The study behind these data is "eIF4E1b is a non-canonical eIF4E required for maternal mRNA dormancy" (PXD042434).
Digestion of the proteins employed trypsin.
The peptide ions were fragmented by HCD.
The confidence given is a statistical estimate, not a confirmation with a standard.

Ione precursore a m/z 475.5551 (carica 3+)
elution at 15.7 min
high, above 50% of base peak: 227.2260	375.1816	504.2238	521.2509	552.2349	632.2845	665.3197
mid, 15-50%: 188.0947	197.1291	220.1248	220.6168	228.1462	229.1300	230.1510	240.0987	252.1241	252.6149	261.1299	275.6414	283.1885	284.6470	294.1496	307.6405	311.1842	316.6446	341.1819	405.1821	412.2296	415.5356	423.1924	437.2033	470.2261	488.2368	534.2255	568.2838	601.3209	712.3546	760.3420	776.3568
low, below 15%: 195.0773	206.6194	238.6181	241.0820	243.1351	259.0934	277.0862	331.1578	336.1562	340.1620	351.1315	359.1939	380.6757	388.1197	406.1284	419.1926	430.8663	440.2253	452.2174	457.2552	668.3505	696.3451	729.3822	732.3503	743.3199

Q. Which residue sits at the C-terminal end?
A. Lysine (K).

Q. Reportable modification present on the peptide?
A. Yes, the peptide is modified: oxidation on M3 and oxidation on M10.

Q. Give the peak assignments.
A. y2 at 294.1496, y3 at 423.1924, y4 at 552.2349, y5 at 665.3197, b2 at 228.1462, b3 at 375.1816, b3²⁺ at 188.0947, b4 at 504.2238, b4²⁺ at 252.6149, b5 at 632.2845, b5²⁺ at 316.6446, b6 at 760.3420, b6²⁺ at 380.6757, y2-CH4SO at 230.1510, y3-CH4SO at 359.1939, y3-H2O at 405.1821, y4-CH4SO at 488.2368, y4-H2O at 534.2255, y5-CH4SO at 601.3209, y6-CH4SO at 729.3822, y6-NH3 at 776.3568, y7-H2O²⁺ at 452.2174, b3-CH4SO at 311.1842, b4-CH4SO at 440.2253, b5-CH4SO at 568.2838, b5-H2O²⁺ at 307.6405, b6-CH4SO at 696.3451, b6-NH3 at 743.3199, a6 at 732.3503, internal EE-H2O at 241.0820, internal LE at 243.1351, internal EE at 259.0934, internal M(ox)E at 277.0862, internal EEM(ox)-H2O at 388.1197, internal EEM(ox) at 406.1284

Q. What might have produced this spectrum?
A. RAM(ox)EQQLEEM(ox)K (0.99)

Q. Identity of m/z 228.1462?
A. That peak, m/z 228.1462, is b2: the first 2 residues (RA), charge 1+.

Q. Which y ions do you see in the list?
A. y2, y3, y4 and y5.